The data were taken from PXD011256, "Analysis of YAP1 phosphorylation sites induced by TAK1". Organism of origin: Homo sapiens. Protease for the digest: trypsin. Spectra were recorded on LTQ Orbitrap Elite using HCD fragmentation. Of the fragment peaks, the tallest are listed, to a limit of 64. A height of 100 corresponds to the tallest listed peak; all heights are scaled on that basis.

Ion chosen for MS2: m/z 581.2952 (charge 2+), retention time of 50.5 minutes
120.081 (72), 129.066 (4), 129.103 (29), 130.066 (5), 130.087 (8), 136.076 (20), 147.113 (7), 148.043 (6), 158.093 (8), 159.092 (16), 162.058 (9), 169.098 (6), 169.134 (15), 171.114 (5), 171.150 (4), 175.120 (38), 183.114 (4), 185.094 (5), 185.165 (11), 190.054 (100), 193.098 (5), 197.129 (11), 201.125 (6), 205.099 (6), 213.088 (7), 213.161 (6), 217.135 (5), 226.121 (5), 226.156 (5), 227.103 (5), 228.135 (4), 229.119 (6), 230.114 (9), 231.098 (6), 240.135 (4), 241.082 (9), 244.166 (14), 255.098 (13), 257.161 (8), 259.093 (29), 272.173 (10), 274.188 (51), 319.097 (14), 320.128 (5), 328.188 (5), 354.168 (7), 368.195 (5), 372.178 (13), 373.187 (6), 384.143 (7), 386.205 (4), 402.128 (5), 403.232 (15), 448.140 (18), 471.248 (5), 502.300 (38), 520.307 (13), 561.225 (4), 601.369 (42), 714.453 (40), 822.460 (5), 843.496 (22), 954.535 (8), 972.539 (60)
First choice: (ac)-M(ox)EELVVEVR [99%]
PTMs: acetylation on the N-terminus and oxidation on M1; Molecular formula: C49H84N12O18S; Calculated monoisotopic mass: 1160.5747 Da; Mass error: +1.0 ppm; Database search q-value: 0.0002; Species: Homo sapiens; Precursor neutral mass: 1160.576 Da; Order not shown by the fragments: none
Annotation: 158.093 [y1-17]; 162.058 [a1]; 175.120 [y1]; 185.165 [internal-LV-28]; 190.054 [b1]; 201.125 [internal-VE-28]; 213.161 [internal-LV]; 229.119 [internal-VE]; 231.098 [internal-EE-28]; 241.082 [internal-EE-18]; 255.098 [b2-64]; 257.161 [y2-17]; 259.093 [internal-EE]; 274.188 [y2]; 319.097 [b2]; 328.188 [internal-VVE]; 354.168 [internal-EEL-18]; 372.178 [internal-EEL]; 384.143 [b3-64]; 386.205 [y3-17]; 403.232 [y3]; 448.140 [b3]; 471.248 [internal-EELV]; 502.300 [y4]; 561.225 [b4]; 601.369 [y5]; 714.453 [y6]; 843.496 [y7]; 954.535 [y8-18]; 972.539 [y8]